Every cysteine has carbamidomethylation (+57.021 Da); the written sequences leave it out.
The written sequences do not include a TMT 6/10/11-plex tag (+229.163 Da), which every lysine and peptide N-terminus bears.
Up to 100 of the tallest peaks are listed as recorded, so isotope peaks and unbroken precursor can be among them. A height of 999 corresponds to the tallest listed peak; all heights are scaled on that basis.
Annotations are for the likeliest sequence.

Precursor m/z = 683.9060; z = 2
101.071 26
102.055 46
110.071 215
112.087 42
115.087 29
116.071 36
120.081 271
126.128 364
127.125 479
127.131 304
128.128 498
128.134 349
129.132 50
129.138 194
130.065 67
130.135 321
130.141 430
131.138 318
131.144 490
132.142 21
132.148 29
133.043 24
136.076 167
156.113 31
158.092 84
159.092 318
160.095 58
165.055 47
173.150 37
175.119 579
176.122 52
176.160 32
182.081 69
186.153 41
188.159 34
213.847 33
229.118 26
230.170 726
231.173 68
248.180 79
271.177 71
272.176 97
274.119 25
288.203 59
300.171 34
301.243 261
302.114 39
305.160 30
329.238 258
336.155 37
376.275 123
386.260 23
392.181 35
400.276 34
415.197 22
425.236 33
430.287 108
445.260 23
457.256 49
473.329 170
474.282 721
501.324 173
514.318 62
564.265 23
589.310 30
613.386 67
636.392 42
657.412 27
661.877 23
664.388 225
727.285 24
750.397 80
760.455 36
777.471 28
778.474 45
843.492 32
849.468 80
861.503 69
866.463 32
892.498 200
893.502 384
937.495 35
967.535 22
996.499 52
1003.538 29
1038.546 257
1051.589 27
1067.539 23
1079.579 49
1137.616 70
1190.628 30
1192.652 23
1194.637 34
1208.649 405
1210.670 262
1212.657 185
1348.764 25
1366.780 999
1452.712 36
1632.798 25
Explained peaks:
175.119,y1 +R
967.535,y8
329.238,b1 +V
400.276,b2 +A
514.318,b3 +N
613.386,b4 +V
760.455,b5 +F
861.503,b6 +T
158.092,y1-NH3
305.160,y2-NH3
843.492,b6-H2O
301.243,a1
112.087,Imm-R-NH3
120.081,Imm-F
230.170,cleaved tag
126.128,tag reporter
127.125,tag reporter
127.131,tag reporter
128.128,tag reporter
128.134,tag reporter
129.132,tag reporter
129.138,tag reporter
130.135,tag reporter
130.141,tag reporter
131.138,tag reporter
131.144,tag reporter
132.142,tag reporter isotope
132.148,tag reporter isotope
176.122,y1 isotope
231.173,cleaved tag isotope
Best candidate: VANVFTLAFR
Match confidence: high, 99%
Chemical formula: C62[13C]4H104N15[15N]O15; Bond coverage: 7 of 9; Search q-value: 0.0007; Source protein: Eosinophil peroxidase (EPX, P11678); Organism: Homo sapiens; Measured neutral mass: 1365.797 Da; Order not shown by the fragments: L7-F9

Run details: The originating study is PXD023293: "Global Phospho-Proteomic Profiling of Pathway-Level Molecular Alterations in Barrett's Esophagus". Sampled organism(s): Homo sapiens. The digesting enzyme was trypsin. The instrument was Q Exactive HF-X. Processing: isotope clusters collapsed and converted to charge 1; other peaks left as measured.